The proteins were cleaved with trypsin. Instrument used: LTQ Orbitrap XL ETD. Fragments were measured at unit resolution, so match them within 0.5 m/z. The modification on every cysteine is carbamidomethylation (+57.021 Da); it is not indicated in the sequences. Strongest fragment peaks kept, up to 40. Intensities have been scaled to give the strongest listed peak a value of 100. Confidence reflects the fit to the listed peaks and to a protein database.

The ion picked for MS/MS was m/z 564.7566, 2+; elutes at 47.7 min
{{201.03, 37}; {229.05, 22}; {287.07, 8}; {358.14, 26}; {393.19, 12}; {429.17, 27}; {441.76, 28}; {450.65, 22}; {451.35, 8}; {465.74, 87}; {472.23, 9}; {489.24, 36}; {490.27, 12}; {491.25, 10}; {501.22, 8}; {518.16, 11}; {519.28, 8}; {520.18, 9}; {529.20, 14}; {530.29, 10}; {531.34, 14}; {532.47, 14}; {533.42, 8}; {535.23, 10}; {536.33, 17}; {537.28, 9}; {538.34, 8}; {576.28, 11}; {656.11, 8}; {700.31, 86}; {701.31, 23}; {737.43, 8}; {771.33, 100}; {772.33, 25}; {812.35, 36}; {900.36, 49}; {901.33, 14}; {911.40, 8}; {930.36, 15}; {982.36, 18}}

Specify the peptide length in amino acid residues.
A total of 9 residues.

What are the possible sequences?
DLEAFCM(ox)VK (99%)

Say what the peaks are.
- 771.33: y6+
- 700.31: y5+
- 900.36: y7+
- 201.03: a2+
- 429.17: b4+
- 358.14: b3+
- 772.33: y6+ 13C
- 701.31: y5+ 13C
- 229.05: b2+
- 450.65: y7++
- 982.36: b8+
- 901.33: y7+ 13C
- 393.19: y3+
- 576.28: b5+
- 535.23: y4-H2O+

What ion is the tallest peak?
The peak at m/z 771.33 is the ion y6+, which here means the last 6 residues (AFCMVK), charge 1+.